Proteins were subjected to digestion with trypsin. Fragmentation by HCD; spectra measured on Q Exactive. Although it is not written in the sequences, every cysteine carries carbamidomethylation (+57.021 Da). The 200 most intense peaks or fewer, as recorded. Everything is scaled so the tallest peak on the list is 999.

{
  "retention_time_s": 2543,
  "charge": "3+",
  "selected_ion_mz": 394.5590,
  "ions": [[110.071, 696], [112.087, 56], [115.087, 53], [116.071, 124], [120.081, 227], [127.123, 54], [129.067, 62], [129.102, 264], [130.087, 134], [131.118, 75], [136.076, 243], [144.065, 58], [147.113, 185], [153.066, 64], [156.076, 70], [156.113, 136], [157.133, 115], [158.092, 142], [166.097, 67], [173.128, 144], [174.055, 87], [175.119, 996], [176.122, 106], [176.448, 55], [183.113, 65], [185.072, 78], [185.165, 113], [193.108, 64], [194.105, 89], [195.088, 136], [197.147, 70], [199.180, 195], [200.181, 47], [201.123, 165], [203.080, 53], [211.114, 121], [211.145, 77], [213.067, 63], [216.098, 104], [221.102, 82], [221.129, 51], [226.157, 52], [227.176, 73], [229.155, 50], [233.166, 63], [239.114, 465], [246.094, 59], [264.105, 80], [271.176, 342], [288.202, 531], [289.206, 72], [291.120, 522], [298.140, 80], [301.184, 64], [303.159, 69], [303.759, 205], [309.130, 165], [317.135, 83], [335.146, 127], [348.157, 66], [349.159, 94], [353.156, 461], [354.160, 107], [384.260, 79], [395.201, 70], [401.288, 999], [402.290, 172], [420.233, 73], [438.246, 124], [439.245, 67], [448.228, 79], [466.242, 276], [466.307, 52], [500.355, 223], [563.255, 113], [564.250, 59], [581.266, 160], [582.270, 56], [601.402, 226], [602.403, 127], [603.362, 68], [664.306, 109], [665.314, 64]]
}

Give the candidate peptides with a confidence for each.
HTNIDTVIIR
Assignment confidence: 0.99

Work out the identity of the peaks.
175.119 [y1+]; 288.202 [y2+]; 401.288 [y3+]; 500.355 [y4+]; 601.402 [y5+]; 239.114 [b2+]; 353.156 [b3+]; 466.242 [b4+]; 581.266 [b5+]; 158.092 [y1-NH3+]; 271.176 [y2-NH3+]; 384.260 [y3-NH3+]; 221.102 [b2-H2O+]; 335.146 [b3-H2O+]; 448.228 [b4-H2O+]; 563.255 [b5-H2O+]; 664.306 [b6-H2O+]; 438.246 [a4+]; 173.128 [internal TV-CO]; 183.113 [internal TV-H2O]; 199.180 [internal II-CO]; 201.123 [internal TV]; 216.098 [internal TN]; 227.176 [internal II]; 110.071 [imm(H)]; 112.087 [imm(R-NH3)]; 176.122 [y1+ isotope]; 200.181 [internal II-CO isotope]; 289.206 [y2+ isotope]; 354.160 [b3+ isotope]; 402.290 [y3+ isotope]; 439.245 [a4+ isotope]; 582.270 [b5+ isotope]; 602.403 [y5+ isotope]; 665.314 [b6-H2O+ isotope]

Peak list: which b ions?
b2, b3, b4 and b5.